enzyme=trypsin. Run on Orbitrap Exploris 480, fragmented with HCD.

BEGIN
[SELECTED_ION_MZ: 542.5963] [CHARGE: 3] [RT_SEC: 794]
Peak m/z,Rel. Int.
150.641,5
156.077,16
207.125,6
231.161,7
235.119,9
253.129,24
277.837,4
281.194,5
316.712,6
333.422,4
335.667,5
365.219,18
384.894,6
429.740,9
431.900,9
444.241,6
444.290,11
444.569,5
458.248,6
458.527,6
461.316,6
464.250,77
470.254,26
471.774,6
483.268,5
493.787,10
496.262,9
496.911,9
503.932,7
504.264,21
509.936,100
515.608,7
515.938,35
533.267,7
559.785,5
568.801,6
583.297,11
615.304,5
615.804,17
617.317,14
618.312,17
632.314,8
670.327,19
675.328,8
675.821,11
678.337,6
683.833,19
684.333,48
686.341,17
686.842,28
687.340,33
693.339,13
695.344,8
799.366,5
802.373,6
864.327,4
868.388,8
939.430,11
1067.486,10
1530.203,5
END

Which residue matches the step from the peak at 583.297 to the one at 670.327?
A residue mass of 87.032, that of serine (S), matches the observed gap of 87.030.

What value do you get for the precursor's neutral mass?
Applying (m/z − 1.00728) × 3 yields 1624.767 Da.

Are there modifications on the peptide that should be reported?
Yes; a TMTpro tag on the N-terminus and phosphorylation on S4.

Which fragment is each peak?
156.077,y1
253.129,y2
496.262,y4
583.297,y5
670.327,y6
335.667,y6^2+
799.366,y7
461.316,b1
231.161,b1^2+
235.119,y2-H2O
868.388,y8-H3PO4
1067.486,y10-H3PO4
365.219,b4-H3PO4^2+
939.430,b5-NH3
429.740,b5-H3PO4^2+
509.936,p-H3PO4^3+

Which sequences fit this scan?
[TMTpro]-RQAS[Phospho]ESSSRPH
Estimated probability: 0.99

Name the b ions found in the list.
b1.

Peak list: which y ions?
y1, y2, y4, y5, y6 and y7.